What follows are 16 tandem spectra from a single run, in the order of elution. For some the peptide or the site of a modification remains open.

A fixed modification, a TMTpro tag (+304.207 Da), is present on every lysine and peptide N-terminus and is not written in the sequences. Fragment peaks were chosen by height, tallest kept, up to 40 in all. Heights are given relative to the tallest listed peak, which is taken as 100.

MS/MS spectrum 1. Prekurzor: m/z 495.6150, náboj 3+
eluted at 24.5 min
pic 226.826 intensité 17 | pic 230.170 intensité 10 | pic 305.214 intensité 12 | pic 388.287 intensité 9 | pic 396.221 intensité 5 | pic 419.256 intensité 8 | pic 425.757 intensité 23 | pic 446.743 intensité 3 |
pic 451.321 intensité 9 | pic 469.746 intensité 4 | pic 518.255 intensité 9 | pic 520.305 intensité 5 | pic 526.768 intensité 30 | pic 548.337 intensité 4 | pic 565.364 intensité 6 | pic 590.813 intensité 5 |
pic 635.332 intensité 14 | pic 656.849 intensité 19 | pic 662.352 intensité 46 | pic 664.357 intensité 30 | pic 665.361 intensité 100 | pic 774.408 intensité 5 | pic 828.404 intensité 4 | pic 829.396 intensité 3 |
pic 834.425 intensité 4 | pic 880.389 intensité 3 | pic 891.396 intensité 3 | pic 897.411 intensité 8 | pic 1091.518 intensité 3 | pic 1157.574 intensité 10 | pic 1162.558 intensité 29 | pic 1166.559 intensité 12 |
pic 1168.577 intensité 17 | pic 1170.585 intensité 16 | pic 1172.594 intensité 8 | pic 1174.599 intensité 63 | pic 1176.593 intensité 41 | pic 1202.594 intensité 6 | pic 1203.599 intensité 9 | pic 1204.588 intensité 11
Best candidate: NTDRENK
Confidence: fairly confident, 90%
Close rivals: none
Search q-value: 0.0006
Source protein: Hypthetical protein (Bd2100, Q6MLB4)
Organism: Bdellovibrio bacteriovorus
Observed mass: 1483.823 Da
Assigned peaks:
- y1, 451.32
- y2, 565.36
- y4^2+, 425.76
- b1, 419.26
- b2, 520.31
- b3, 635.33
- b4^2+, 396.22
- y2-NH3, 548.34
- b4-NH3, 774.41
- intact tag, 305.21

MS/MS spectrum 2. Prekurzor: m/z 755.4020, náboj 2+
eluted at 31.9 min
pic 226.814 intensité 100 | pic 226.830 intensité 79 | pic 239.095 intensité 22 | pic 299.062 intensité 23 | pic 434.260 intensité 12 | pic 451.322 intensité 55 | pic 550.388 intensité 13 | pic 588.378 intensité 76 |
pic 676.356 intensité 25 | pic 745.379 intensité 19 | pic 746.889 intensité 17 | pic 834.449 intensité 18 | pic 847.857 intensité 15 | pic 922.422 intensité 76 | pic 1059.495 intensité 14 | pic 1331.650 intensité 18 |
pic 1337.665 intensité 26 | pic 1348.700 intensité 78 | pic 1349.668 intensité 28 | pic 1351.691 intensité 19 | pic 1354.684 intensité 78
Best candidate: NQEMDHK
Confidence: leaning, 80%
Close rivals: another sequence or form (doubtful, 20%)
Observed mass: 1508.789 Da
Assigned peaks:
- y1, 451.32
- y2, 588.38
- y4, 834.45
- b3, 676.36
- b5, 922.42
- b6, 1059.50
- precursor-NH3^2+, 746.89

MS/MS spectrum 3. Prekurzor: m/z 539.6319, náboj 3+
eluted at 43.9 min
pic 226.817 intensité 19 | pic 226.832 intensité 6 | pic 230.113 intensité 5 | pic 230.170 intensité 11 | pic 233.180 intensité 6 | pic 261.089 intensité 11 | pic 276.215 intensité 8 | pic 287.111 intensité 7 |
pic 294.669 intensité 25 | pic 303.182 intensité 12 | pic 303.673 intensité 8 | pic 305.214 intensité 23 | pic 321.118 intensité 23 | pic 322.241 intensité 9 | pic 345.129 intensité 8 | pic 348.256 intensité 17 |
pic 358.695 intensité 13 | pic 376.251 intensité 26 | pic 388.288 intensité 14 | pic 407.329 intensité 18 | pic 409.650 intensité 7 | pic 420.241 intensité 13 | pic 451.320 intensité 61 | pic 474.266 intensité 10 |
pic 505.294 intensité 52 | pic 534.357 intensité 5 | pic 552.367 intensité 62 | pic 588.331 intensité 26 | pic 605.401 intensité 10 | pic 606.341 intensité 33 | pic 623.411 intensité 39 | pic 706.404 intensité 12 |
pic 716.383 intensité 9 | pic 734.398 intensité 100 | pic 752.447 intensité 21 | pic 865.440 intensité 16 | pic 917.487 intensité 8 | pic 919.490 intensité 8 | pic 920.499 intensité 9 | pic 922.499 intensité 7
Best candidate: AETQMEATK
Confidence: confident, 99%
Close rivals: none
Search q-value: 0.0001
Source protein: Pkn protein (pkn, Q6MIK7)
Organism: Bdellovibrio bacteriovorus
Observed mass: 1615.874 Da
Assigned peaks:
- y1, 451.32
- y2, 552.37
- y3, 623.41
- y4, 752.45
- b1, 376.25
- b2, 505.29
- b3, 606.34
- b4, 734.40
- b5, 865.44
- y2-H2O, 534.36
- b3-H2O, 588.33
- b4-H2O, 716.38
- a1, 348.26
- a4, 706.40
- int(TQ), 230.11
- int(ME), 261.09
- intact tag, 305.21

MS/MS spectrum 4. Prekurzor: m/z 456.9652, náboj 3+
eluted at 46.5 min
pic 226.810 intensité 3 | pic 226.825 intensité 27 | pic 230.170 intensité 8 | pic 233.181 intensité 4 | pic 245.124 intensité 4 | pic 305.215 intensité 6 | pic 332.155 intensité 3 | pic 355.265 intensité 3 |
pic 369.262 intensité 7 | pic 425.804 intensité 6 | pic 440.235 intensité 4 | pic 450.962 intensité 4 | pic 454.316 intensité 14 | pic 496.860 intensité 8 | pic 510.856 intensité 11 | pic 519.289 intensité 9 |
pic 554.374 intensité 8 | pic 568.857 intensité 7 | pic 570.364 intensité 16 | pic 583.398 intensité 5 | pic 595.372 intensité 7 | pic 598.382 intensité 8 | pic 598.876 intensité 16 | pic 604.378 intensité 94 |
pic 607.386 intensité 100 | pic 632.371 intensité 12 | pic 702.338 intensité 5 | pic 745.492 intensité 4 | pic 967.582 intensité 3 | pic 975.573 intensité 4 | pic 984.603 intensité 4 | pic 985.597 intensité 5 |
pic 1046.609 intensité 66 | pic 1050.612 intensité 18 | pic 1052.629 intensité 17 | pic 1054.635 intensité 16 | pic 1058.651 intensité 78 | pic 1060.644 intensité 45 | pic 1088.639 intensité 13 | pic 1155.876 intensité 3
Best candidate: KLGLSSR
Confidence: fairly confident, 90%
Close rivals: none
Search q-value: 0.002
Source protein: DNA topoisomerase 1 (topA, Q6MP96)
Organism: Bdellovibrio bacteriovorus
Observed mass: 1367.874 Da
Assigned peaks:
- y5, 519.29
- y6, 632.37
- b1^2+, 369.26
- b2^2+, 425.80
- b3^2+, 454.32
- b4^2+, 510.86
- b5^2+, 554.37
- y2-NH3, 245.12
- y3-NH3, 332.16
- precursor-H2O^3+, 450.96
- intact tag, 305.22

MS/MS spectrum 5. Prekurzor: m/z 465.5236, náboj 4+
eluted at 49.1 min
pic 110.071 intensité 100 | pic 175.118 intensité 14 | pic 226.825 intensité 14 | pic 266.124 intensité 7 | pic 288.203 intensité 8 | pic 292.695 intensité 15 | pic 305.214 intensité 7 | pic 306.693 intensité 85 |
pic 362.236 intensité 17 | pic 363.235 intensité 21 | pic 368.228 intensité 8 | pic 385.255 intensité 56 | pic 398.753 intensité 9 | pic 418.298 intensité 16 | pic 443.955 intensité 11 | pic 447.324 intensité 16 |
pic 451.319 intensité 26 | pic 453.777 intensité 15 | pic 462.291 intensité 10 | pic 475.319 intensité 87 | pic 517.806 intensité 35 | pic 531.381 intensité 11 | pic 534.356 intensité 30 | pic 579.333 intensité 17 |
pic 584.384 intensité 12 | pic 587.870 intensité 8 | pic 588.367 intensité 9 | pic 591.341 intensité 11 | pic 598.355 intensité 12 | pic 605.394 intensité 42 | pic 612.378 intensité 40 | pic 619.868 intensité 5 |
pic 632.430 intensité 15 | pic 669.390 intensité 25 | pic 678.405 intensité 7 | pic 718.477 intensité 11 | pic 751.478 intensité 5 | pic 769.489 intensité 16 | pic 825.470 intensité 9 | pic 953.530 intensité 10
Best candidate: ILTHHQFVGHPLR
Confidence: confident, 99%
Close rivals: none
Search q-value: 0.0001
Source protein: NADH-quinone oxidoreductase subunit C/D (nuoC, Q6MIR5)
Organism: Bdellovibrio bacteriovorus
Observed mass: 1858.065 Da
Assigned peaks:
- y1, 175.12
- y2, 288.20
- y3, 385.26
- y5, 579.33
- y6, 678.41
- y7, 825.47
- y8, 953.53
- b1, 418.30
- b2, 531.38
- b3, 632.43
- b4, 769.49
- b5^2+, 453.78
- b6^2+, 517.81
- b7^2+, 591.34
- b9^2+, 669.39
- y3-NH3, 368.23
- b4-H2O, 751.48
- int(HQ), 266.12
- imm H, 110.07
- intact tag, 305.21

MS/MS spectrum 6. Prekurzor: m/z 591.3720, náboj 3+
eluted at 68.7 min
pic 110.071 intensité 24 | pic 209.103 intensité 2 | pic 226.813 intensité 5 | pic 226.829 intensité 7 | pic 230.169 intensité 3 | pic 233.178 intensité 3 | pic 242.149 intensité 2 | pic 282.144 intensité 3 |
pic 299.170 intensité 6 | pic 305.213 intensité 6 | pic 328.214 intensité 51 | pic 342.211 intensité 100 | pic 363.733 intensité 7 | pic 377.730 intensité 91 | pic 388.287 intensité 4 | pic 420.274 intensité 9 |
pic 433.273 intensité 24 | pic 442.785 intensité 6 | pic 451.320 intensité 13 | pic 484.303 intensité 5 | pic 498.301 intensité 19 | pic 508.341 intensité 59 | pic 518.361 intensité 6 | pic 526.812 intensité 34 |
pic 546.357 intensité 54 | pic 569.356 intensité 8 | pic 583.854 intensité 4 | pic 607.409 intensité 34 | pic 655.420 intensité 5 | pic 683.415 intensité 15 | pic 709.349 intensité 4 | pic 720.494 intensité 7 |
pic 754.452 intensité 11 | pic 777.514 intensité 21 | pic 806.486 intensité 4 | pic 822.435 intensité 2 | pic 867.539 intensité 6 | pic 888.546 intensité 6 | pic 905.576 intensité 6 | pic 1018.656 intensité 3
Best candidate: QLHALQGLVGK
Confidence: confident, 99%
Close rivals: none
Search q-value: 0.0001
Source protein: THIF family protein (Bd2354, Q6MKN4)
Organism: Bdellovibrio bacteriovorus
Observed mass: 1771.094 Da
Assigned peaks:
- y1, 451.32
- y2, 508.34
- y3, 607.41
- y4, 720.49
- y5, 777.51
- y6, 905.58
- y7, 1018.66
- b1, 433.27
- b2, 546.36
- b3, 683.42
- b3^2+, 342.21
- b4, 754.45
- b4^2+, 377.73
- b5, 867.54
- b6^2+, 498.30
- b7^2+, 526.81
- y6-NH3, 888.55
- a2, 518.36
- a3, 655.42
- int(HA), 209.10
- int(LQ), 242.15
- int(LQG), 299.17
- imm H, 110.07
- intact tag, 305.21

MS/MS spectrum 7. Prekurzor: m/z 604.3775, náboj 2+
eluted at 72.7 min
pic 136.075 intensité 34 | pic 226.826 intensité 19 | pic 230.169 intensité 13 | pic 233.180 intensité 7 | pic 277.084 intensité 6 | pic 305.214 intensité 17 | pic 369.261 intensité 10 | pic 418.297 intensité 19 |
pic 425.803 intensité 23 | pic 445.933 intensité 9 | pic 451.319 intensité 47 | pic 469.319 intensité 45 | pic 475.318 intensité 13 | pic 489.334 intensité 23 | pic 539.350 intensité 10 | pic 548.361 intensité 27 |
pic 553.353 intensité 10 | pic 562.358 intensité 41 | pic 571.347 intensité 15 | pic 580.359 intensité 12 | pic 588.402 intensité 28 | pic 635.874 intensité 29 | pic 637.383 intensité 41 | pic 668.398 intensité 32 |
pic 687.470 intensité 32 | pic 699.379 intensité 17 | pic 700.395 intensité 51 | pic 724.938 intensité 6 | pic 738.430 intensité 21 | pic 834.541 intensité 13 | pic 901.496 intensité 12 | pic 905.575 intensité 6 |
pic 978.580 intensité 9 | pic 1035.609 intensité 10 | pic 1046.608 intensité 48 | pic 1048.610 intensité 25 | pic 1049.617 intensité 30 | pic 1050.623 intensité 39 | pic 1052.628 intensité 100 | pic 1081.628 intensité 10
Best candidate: GLIVFAQR
Confidence: fairly confident, 90%
Close rivals: none
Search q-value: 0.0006
Source protein: Two-component response regulator (Bd2402, Q6MKI8)
Organism: Bdellovibrio bacteriovorus
Observed mass: 1206.740 Da
Assigned peaks:
- b2, 475.32
- b3, 588.40
- b4, 687.47
- b5, 834.54
- b6, 905.58
- intact tag, 305.21

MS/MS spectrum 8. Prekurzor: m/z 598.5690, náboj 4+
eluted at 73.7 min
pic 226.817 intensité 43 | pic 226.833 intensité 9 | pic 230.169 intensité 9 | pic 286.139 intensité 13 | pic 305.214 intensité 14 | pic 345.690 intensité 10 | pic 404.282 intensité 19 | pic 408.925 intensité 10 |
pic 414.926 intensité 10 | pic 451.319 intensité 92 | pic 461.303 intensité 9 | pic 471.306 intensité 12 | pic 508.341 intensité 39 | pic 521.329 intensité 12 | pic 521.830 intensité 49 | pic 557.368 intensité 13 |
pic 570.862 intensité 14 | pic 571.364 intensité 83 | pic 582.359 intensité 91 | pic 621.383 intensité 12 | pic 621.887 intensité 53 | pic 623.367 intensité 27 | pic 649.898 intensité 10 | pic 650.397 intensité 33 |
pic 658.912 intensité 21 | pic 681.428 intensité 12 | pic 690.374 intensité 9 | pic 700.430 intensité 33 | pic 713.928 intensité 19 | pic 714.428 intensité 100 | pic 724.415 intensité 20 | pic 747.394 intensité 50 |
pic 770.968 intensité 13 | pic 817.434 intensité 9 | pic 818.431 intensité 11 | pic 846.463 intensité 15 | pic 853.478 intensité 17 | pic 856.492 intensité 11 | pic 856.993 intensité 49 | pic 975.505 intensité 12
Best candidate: VGNDGVEVTYESLTDGK
Confidence: confident, 99%
Close rivals: none
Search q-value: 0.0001
Source protein: Dihydrolipoyl dehydrogenase (lpdA, Q6MJP0)
Organism: Bdellovibrio bacteriovorus
Observed mass: 2390.247 Da
Assigned peaks:
- y1, 451.32
- y2, 508.34
- y3, 623.37
- y4, 724.42
- b1, 404.28
- b2, 461.30
- b4, 690.37
- b5, 747.39
- b6, 846.46
- b7, 975.51
- int(GVE), 286.14
- intact tag, 305.21

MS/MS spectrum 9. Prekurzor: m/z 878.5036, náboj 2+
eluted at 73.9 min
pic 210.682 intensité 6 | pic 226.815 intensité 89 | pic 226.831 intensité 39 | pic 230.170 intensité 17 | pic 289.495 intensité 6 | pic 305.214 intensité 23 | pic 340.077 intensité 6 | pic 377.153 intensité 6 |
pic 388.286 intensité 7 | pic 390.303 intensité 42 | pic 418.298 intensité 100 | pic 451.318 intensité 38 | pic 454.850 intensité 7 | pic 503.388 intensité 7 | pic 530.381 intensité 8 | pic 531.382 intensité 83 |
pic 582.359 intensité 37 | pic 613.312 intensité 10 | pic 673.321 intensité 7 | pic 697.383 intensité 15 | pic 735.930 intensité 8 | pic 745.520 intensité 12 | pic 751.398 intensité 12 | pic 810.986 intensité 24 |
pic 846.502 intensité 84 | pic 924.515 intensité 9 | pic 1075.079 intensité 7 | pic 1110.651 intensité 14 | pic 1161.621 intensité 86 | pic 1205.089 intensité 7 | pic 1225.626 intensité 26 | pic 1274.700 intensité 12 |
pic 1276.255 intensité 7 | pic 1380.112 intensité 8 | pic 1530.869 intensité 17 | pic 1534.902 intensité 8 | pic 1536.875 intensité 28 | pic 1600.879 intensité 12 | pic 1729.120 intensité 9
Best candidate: ILPGM[+15.9949]NLDMK
Confidence: confident, 99%
Close rivals: none
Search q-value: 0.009
Source protein: Succinylglutamic semialdehyde dehydrogenase (astD, Q6MRF6)
Organism: Bdellovibrio bacteriovorus
Observed mass: 1754.993 Da
Assigned peaks:
- y1, 451.32
- y2, 582.36
- y3, 697.38
- y5, 924.52
- y8, 1225.63
- y8^2+, 613.31
- b1, 418.30
- b2, 531.38
- y8-CH4SO, 1161.62
- y9-CH4SO, 1274.70
- b8-CH4SO, 1110.65
- a1, 390.30
- a2, 503.39
- precursor-CH4SO^2+, 846.50
- intact tag, 305.21

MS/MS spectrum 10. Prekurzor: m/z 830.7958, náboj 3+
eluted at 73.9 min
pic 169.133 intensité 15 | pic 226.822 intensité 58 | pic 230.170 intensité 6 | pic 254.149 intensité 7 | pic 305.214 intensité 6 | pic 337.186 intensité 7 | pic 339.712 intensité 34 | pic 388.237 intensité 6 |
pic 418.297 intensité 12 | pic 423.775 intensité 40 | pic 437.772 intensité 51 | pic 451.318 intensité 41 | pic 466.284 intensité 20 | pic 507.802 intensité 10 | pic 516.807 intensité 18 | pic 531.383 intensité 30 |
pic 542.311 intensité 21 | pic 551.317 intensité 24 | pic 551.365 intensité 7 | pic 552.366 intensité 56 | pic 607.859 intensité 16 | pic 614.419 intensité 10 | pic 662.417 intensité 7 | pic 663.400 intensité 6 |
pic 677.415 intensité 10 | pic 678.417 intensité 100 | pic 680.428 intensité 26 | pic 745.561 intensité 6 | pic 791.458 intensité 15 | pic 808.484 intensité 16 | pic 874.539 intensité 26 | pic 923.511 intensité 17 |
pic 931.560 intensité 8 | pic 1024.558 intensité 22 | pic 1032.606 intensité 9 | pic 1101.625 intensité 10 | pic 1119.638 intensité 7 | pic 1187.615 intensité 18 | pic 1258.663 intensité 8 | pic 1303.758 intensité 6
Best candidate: LIM[+15.9949]PVGTSLAYTDQQTK
Confidence: confident, 99%
Close rivals: none
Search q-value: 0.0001
Source protein: Acriflavin resistance protein (acrD, Q6MP63)
Organism: Bdellovibrio bacteriovorus
Observed mass: 2489.366 Da
Assigned peaks:
- y1, 451.32
- y2, 552.37
- y3, 680.43
- y4, 808.48
- y5, 923.51
- y6, 1024.56
- y7, 1187.62
- y8, 1258.66
- b1, 418.30
- b2, 531.38
- b3, 678.42
- b5, 874.54
- b6, 931.56
- b7, 1032.61
- b8, 1119.64
- b10, 1303.76
- y3-H2O, 662.42
- y3-NH3, 663.40
- y4-NH3, 791.46
- b3-CH4SO, 614.42
- b8-H2O, 1101.63
- int(PVG), 254.15
- intact tag, 305.21

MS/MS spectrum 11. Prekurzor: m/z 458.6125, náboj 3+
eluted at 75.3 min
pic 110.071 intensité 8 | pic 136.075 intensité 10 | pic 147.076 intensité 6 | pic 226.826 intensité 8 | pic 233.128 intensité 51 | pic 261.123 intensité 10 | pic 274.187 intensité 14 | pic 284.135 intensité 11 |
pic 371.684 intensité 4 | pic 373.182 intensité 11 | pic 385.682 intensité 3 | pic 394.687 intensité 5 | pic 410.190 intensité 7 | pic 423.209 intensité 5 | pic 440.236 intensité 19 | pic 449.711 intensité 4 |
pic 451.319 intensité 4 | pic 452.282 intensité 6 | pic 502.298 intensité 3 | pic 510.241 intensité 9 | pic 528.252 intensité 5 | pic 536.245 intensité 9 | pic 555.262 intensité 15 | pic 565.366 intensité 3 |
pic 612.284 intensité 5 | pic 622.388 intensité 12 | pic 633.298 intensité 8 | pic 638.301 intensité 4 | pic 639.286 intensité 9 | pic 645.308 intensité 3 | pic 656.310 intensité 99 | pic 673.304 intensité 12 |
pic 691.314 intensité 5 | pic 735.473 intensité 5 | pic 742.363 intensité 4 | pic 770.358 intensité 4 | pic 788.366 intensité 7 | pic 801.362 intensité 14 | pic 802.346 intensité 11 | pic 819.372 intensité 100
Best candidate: FIGLHLDVR
Confidence: fairly confident, 90%
Close rivals: none
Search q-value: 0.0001
Source protein: Recombinase (Bd2271, Q6MKV6)
Organism: Bdellovibrio bacteriovorus
Observed mass: 1372.816 Da
Assigned peaks:
- y2, 274.19
- y4, 502.30
- b1, 452.28
- b2, 565.37
- b3, 622.39
- b4, 735.47
- imm H, 110.07

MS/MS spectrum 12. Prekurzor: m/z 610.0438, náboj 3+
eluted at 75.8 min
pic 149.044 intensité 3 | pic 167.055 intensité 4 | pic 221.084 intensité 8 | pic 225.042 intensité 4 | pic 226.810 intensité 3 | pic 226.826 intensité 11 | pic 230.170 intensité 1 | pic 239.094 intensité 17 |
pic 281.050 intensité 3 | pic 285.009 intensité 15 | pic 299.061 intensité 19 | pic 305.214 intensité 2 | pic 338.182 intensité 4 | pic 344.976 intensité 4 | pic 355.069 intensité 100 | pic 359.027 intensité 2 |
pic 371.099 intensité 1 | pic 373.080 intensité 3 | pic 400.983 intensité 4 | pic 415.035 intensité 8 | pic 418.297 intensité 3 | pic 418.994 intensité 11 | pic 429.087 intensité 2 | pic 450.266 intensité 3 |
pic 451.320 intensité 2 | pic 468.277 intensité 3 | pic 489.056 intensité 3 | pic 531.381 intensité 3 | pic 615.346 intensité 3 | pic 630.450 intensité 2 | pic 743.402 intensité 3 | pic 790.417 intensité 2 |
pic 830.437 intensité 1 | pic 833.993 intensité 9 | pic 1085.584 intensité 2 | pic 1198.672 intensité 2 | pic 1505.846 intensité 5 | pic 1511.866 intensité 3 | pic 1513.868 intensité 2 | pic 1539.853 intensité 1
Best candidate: LLVLADKEYR
Confidence: fairly confident, 90%
Close rivals: none
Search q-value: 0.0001
Source protein: Uncharacterized protein (Bd0382, Q6MQS8)
Organism: Bdellovibrio bacteriovorus
Observed mass: 1827.110 Da
Assigned peaks:
- y2, 338.18
- y4^2+, 450.27
- y6, 1085.58
- y7, 1198.67
- b1, 418.30
- b2, 531.38
- b3, 630.45
- intact tag, 305.21

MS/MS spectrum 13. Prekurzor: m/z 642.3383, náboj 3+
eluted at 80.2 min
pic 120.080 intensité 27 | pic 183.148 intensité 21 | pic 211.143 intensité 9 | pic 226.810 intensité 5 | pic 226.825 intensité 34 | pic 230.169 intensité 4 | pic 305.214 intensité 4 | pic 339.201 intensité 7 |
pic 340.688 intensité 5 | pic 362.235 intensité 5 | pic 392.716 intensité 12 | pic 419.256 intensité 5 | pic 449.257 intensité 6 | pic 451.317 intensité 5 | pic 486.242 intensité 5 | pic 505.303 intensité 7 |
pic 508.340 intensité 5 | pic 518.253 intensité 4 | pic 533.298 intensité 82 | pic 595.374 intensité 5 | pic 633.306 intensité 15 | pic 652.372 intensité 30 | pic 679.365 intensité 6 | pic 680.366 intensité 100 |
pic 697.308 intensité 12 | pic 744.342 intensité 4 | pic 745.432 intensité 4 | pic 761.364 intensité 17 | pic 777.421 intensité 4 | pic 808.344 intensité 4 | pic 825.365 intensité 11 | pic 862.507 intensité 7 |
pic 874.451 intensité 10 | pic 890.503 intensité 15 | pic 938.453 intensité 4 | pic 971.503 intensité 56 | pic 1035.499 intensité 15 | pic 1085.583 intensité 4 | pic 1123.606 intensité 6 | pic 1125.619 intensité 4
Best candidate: GGNFPLPLQFNNM[+15.9949]R
Confidence: confident, 99%
Close rivals: none
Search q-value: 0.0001
Source protein: Nucleotide-binding protein Bd0338 (Bd0338, Q6MQW5)
Organism: Bdellovibrio bacteriovorus
Observed mass: 1923.993 Da
Assigned peaks:
- y5, 697.31
- y6, 825.37
- y7, 938.45
- y8, 1035.50
- y8^2+, 518.25
- b1, 362.24
- b2, 419.26
- b3, 533.30
- b4, 680.37
- b5, 777.42
- b6, 890.50
- y4-CH4SO, 486.24
- y5-CH4SO, 633.31
- y6-CH4SO, 761.36
- y6-NH3, 808.34
- y7-CH4SO, 874.45
- y8-CH4SO, 971.50
- a3, 505.30
- a4, 652.37
- a6, 862.51
- int(PL-CO), 183.15
- int(PL), 211.14
- int(PLQ), 339.20
- imm F, 120.08
- intact tag, 305.21

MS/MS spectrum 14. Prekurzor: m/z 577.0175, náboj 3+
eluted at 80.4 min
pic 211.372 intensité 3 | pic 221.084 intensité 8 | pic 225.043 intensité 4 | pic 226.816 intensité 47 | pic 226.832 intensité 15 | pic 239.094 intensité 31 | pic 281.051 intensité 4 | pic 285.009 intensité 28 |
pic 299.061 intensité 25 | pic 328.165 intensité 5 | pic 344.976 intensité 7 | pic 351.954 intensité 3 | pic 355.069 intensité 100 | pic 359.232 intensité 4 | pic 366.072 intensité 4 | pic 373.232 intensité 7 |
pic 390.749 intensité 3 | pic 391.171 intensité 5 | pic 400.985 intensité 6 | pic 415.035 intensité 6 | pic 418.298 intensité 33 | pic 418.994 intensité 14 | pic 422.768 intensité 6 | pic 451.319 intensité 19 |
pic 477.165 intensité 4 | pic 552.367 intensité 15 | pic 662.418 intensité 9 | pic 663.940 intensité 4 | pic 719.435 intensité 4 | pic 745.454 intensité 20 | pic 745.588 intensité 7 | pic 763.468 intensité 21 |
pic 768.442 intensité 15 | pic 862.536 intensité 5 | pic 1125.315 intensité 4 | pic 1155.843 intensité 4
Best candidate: IPFTVVSETK
Confidence: confident, 99%
Close rivals: none
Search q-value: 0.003
Source protein: Glutamine amidotransferase (B9G79_01210, A0A1Z3N468)
Organism: Bdellovibrio bacteriovorus
Observed mass: 1728.031 Da
Assigned peaks:
- y1, 451.32
- y2, 552.37
- y4, 768.44
- b1, 418.30
- b3, 662.42
- b4, 763.47
- b5, 862.54
- b4-H2O, 745.45

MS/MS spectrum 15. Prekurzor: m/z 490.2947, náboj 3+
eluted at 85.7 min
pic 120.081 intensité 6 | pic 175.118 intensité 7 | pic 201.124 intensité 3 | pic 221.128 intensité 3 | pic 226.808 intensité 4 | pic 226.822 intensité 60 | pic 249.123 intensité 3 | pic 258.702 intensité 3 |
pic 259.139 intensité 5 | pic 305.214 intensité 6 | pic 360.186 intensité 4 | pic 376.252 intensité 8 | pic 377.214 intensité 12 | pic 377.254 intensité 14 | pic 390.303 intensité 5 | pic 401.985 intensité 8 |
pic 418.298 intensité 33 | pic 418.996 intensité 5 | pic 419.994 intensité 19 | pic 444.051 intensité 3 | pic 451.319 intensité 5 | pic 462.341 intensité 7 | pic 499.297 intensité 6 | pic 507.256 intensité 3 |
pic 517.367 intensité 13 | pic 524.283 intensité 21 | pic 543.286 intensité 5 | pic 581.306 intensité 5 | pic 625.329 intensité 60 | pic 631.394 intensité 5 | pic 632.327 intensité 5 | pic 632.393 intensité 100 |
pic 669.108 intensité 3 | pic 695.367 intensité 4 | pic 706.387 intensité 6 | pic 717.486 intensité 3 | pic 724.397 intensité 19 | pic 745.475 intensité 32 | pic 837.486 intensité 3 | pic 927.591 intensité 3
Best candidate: LVDIVTFTTR
Confidence: confident, 99%
Close rivals: none
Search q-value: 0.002
Source protein: Guanylate kinase (gmk, P60549)
Organism: Bdellovibrio bacteriovorus
Observed mass: 1467.862 Da
Assigned peaks:
- y1, 175.12
- y3, 377.21
- y4, 524.28
- y5, 625.33
- y6, 724.40
- y7, 837.49
- b1, 418.30
- b2, 517.37
- b3, 632.39
- b4, 745.48
- y2-NH3, 259.14
- y3-NH3, 360.19
- y4-NH3, 507.26
- y6-H2O, 706.39
- b6-H2O, 927.59
- a1, 390.30
- a4, 717.49
- int(VT), 201.12
- int(TF-CO), 221.13
- int(TF), 249.12
- imm F, 120.08
- intact tag, 305.21

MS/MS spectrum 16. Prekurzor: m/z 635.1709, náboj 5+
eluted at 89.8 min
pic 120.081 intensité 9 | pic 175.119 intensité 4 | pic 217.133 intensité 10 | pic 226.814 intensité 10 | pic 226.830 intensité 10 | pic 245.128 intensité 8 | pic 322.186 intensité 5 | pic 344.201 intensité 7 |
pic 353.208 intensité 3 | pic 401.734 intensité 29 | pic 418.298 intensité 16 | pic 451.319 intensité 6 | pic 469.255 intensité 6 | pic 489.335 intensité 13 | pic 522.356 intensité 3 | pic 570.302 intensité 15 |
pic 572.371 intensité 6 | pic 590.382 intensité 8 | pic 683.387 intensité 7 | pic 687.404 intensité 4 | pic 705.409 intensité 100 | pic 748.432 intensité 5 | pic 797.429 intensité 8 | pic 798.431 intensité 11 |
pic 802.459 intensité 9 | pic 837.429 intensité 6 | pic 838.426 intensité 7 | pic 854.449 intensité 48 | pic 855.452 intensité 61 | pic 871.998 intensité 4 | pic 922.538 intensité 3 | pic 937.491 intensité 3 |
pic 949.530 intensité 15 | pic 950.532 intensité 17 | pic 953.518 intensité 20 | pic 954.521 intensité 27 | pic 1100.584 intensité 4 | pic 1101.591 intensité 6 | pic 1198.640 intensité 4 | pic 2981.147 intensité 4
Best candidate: MLQALPLIESGAADKFNLEAK
Confidence: tentative, 60%
Close rivals: LTEM[+15.9949]RMRPEPKVEGASVLAK via the M+1 peak (doubtful, 5%); another sequence or form (doubtful, 35%)
The fragments do not clearly separate these candidates.
Observed mass: 3170.818 Da
Assigned peaks (best match):
- y1, 451.32
- y2, 522.36
- b4, 748.43
- imm F, 120.08
Likely also present: IATDPFVGNLTFFR (3+, m/z 634.69): y1 175.12, y2 322.19, y3 469.26, b2 489.34, y4 570.30, b3 590.38, y5 683.39, b4 705.41, y6 797.43, b5 802.46, y7 854.45, b6 949.53, y8 953.52, y9 1100.58

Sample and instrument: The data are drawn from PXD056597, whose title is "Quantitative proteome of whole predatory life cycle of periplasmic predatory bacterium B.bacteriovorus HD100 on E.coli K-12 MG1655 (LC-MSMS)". Species: Bdellovibrio bacteriovorus HD100. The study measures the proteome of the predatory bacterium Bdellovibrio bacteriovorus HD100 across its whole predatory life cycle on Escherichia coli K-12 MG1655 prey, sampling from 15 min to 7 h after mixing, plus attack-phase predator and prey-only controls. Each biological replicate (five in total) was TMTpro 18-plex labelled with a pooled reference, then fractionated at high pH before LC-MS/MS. Sample details: strain: HD100 and K-12 MG1655; material: cell pellet; genotype: wild type; medium: Ca/HEPES buffer. Enzyme: trypsin. Measured on Orbitrap Fusion Lumos.